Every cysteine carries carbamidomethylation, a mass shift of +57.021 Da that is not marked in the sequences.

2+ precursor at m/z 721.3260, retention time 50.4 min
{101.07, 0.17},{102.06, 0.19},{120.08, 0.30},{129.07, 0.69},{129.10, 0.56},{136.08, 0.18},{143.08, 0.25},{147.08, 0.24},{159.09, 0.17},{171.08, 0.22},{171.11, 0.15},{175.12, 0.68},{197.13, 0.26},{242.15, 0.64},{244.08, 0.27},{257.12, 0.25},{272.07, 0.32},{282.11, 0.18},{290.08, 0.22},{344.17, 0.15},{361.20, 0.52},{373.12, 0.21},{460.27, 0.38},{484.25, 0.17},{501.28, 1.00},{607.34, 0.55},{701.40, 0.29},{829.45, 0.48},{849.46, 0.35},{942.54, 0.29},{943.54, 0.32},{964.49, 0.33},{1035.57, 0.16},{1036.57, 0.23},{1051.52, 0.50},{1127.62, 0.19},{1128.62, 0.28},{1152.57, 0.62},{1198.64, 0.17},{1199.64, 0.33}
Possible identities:
1) ECTSDELFVWR (confidence 0.99)
PTMs: only the fixed ones | Elemental formula: C63H92N16O21S | Error: +2.1 ppm | Order not shown by the fragments: E1-C2, E6-L7
Ion assignments: 175.12 y1; 361.20 y2; 460.27 y3; 607.34 y4; 849.46 y6; 964.49 y7; 1051.52 y8; 1152.57 y9; 290.08 b2; 344.17 y2-NH3; 272.07 b2-H2O; 373.12 b3-H2O; 102.06 a1; 120.08 imm. F; 159.09 imm. W

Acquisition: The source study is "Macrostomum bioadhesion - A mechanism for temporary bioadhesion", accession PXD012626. organism=Macrostomum lignano. Conditions of this sample: strain: DV1; material: tail tissue; extract: deglycosylated. Peptides were produced with trypsin as the protease. The mass spectrometer used was Q Exactive, with HCD as the fragmentation method.